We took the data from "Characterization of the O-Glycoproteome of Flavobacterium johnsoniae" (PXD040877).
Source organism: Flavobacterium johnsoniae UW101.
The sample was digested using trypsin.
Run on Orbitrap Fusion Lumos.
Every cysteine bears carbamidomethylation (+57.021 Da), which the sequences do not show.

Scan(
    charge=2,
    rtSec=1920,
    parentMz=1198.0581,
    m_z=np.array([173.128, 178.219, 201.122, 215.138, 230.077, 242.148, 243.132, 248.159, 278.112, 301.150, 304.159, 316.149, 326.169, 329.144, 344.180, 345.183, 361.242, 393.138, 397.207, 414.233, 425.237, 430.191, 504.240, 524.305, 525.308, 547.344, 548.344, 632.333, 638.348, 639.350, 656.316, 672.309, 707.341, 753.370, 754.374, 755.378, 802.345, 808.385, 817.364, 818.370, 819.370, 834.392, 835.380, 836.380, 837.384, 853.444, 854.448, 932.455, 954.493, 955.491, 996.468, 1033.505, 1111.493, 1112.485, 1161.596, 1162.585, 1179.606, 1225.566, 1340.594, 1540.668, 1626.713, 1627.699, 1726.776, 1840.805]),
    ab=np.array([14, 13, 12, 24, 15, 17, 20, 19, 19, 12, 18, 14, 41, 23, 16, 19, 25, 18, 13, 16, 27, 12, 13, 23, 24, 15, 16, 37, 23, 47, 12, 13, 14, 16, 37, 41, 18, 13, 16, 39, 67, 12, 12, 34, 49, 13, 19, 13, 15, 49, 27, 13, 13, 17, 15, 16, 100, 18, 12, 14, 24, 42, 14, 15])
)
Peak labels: b3+ 242.148 | y2+ 304.159 | y4+ 504.240 | y5+ 632.333 | y7-NH3+ 817.364 | y7+ 834.392 | y9+ 1112.485 | y10+ 1225.566 | y11+ 1340.594 | y13+ 1540.668 | y14+ 1627.699 | y15+ 1726.776 | y16+ 1840.805
Hits: {"IAGAELNVSAEDIDYSN[Deamidated]KAEER": "98%"}
PTMs: deamidation on N17; Precursor mass error: -7.1 ppm; Source protein: Beta sliding clamp (Fjoh_2720, A5FGC6); Position in protein: 284-305; Order not shown by the fragments: I1-G3, A4-L6, A10-E11, D14-Y15, S16-N17, A19-E20, E21-R22